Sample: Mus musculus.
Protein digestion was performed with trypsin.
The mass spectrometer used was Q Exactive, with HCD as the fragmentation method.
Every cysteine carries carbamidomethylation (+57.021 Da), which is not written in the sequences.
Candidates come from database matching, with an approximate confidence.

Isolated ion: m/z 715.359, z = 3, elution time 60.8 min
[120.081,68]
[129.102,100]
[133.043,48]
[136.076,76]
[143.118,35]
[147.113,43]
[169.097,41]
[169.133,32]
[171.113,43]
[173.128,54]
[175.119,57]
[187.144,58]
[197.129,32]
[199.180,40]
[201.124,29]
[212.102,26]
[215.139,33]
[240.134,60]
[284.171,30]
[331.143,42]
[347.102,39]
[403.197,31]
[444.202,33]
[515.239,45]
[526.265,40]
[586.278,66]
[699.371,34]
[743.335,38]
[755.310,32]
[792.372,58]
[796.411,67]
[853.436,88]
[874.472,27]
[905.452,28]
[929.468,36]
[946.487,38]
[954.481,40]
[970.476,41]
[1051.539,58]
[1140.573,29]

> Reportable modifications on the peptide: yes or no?
No reportable modification.

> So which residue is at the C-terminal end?
Lysine, K.

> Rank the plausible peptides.
GKEFCGLITSPTGPLAACHK (very high)

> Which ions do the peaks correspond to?
129.10: y(1)-H2O
853.44: y(8)
120.08: imm F
796.41: y(7)
586.28: y(5)
1051.54: y(10)
187.14: int(IT-CO)
792.37: b(7)
133.04: imm C(cam)
515.24: y(4)
147.11: y(1)
171.11: int(GL)
331.14: b(6)-H2O++
169.10: b(2)-NH3
526.27: y(10)++
954.48: y(9)
143.12: int(GL-CO)
699.37: y(6)
215.14: int(IT)
444.20: y(3)
197.13: int(IT-H2O)
284.17: y(2)
905.45: b(8)